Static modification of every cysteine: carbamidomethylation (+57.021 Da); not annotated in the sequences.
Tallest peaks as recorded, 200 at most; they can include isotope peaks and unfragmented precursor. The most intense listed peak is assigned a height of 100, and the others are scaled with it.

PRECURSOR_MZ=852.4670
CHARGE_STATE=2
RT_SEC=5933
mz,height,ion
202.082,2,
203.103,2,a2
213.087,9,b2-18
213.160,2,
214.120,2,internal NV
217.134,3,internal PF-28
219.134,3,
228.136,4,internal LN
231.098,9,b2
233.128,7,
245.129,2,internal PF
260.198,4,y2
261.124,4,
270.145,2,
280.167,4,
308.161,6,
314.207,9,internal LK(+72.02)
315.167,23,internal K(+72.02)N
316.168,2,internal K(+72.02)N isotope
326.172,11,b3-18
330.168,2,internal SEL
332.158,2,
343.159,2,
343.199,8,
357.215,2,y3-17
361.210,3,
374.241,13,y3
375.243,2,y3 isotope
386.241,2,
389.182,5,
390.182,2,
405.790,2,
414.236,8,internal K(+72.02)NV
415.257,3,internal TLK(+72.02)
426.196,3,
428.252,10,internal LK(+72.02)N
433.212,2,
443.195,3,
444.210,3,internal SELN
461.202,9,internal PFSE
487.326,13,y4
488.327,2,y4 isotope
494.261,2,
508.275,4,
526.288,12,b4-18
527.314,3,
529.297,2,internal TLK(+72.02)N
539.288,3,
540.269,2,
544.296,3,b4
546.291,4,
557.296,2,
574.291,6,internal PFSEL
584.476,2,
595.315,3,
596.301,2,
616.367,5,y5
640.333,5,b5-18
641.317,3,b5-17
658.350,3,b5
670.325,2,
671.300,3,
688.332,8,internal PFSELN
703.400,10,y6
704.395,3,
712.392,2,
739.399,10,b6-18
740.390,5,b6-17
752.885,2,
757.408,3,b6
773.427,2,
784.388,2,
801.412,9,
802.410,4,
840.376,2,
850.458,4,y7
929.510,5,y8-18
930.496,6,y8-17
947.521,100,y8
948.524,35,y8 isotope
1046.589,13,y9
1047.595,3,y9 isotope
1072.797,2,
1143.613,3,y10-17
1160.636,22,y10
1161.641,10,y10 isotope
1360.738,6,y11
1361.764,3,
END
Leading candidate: ETLK(+72.02)NVPFSELNLK
ID confidence: 75%
Could also be: none found
Observed mass: 1702.919 Da

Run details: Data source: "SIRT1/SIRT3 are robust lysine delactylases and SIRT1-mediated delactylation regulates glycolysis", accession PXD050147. The sample was sourced from Homo sapiens. The study asks whether the sirtuins SIRT1 and SIRT3 remove lysine lactylation (Kla) and which proteins they target. Proteins from wild-type, SIRT1 knockout and SIRT3 knockout HepG2 cells were digested, and lactylated or acetylated peptides were enriched with pan-specific antibodies and quantified. Sample details: strain: HepG2; material: cells; health: hepatoblastoma; genotype: SIRT1 knockout; extract: lysine lactylation peptide enrichment (pan anti-Kla). The protease used was trypsin. Instrument: Q Exactive HF, HCD.